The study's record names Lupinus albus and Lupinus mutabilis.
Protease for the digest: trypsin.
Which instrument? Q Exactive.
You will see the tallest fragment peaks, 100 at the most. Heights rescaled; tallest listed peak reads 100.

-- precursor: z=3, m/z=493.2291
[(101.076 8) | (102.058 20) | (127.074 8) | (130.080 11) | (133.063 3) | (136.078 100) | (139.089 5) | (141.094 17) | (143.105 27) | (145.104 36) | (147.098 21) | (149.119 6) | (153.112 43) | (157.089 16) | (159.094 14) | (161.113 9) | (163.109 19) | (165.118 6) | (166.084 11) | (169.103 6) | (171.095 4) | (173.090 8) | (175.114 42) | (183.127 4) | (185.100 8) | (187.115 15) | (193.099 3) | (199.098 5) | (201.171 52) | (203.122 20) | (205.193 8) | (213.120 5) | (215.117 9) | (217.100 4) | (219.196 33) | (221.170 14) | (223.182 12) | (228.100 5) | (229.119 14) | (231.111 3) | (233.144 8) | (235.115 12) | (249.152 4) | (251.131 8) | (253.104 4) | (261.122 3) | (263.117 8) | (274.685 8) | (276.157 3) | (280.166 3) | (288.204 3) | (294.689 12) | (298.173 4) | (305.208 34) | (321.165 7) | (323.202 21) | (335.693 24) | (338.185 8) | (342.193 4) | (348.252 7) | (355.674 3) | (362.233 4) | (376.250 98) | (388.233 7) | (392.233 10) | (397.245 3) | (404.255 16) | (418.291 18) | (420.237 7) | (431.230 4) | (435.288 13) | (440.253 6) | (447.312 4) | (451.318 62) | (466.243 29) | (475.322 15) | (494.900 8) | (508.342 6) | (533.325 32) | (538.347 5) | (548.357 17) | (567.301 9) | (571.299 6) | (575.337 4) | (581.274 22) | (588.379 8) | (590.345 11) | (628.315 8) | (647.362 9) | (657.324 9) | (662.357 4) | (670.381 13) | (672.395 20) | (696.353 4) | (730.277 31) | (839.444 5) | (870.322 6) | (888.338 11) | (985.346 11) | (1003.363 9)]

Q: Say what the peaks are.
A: y2 (338.185), y3 (466.243), y4 (581.274), y5 (730.277), y7 (888.338), y8 (1003.363), b1 (376.250), b2 (475.322), b3 (590.345), b4 (647.362), y7-H2O (870.322), y8-H2O (985.346), a1 (348.252), immonium Y (136.078)

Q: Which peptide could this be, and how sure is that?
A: (+304.21)-AVDGTC(+45.99)DQYR
ID confidence: almost certain, 99%

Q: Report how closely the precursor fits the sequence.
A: The deviation from the calculated m/z of 493.2287 is +0.7 ppm.